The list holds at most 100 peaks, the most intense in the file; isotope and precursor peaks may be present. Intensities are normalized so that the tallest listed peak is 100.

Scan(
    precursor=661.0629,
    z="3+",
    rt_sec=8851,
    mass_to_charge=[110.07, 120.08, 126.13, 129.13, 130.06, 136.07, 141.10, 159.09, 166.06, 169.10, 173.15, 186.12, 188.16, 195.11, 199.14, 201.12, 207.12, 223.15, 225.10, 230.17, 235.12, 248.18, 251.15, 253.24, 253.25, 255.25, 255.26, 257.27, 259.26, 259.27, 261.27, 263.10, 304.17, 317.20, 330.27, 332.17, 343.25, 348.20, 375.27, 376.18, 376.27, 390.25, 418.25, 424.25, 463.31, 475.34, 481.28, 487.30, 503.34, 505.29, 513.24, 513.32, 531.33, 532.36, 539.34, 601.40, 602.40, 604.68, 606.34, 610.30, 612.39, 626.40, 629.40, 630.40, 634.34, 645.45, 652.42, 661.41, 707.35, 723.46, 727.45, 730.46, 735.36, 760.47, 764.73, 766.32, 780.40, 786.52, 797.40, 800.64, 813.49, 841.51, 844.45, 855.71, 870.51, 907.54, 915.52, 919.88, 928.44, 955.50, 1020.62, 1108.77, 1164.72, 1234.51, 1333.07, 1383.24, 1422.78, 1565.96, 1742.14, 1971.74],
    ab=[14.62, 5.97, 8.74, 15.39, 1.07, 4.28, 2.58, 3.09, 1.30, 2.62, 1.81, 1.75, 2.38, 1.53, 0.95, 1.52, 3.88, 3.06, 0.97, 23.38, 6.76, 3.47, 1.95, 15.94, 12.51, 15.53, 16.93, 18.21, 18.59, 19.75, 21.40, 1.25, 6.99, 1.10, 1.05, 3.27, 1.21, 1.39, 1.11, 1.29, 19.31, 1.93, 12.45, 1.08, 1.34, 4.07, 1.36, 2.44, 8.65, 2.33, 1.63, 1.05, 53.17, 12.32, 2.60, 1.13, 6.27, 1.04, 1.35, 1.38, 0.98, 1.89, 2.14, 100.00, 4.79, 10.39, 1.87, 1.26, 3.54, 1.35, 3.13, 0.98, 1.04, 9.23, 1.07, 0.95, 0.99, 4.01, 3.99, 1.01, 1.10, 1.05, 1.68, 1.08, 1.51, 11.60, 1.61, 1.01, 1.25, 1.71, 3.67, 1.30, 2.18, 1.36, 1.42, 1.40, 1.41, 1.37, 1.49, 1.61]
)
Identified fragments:
- 110.07: immonium H
- 120.08: immonium F
- 126.13: reporter ion
- 129.13: reporter ion
- 195.11: internal PP
- 207.12: internal PH-CO
- 223.15: internal HL-CO
- 230.17: cleaved tag
- 235.12: internal PH
- 251.15: internal HL
- 263.10: internal FD
- 317.20: b1
- 332.17: internal PPH
- 348.20: internal PHL
- 376.18: internal LFD
- 376.27: y1
- 390.25: a2
- 418.25: b2
- 475.34: y2
- 481.28: b7++
- 503.34: a3
- 513.24: internal HLFD
- 513.32: b3-H2O
- 531.33: b3
- 532.36: y3
- 602.40: a4
- 610.30: internal PHLFD
- 612.39: b4-H2O
- 630.40: b4
- 645.45: y4
- 707.35: internal PPHLFD
- 727.45: b5
- 760.47: y5
- 907.54: y6
- 1020.62: y7
Putative peptide: (+229.16)-STLVPPHLFDIGVK(+229.16) (confidence 99%)
Mods: a TMT 6/10/11-plex tag on the N-terminus and a TMT 6/10/11-plex tag on K14
Calculated monoisotopic mass: 1980.1814 Da
Mass error: -7.3 ppm
Explained intensity: 60%
Bond coverage: 12 of 13
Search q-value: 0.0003
Species: Mytilus galloprovincialis
Precursor neutral mass: 1980.167 Da
Residues whose order the peaks leave open: P6-H7

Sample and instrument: Taxonomy: Mytilus galloprovincialis. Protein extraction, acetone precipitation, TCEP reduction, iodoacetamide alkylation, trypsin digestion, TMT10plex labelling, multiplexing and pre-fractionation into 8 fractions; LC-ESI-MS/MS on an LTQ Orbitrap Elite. Sample details: material: oocytes; multiplexed conditions: seawater control, DMSO 1.5 M, ethylene glycol 1.5 M, each cryoprotectant with flash freezing or monitored slow freezing; fraction: 7. enzyme=trypsin. Instrument used: LTQ Orbitrap Elite.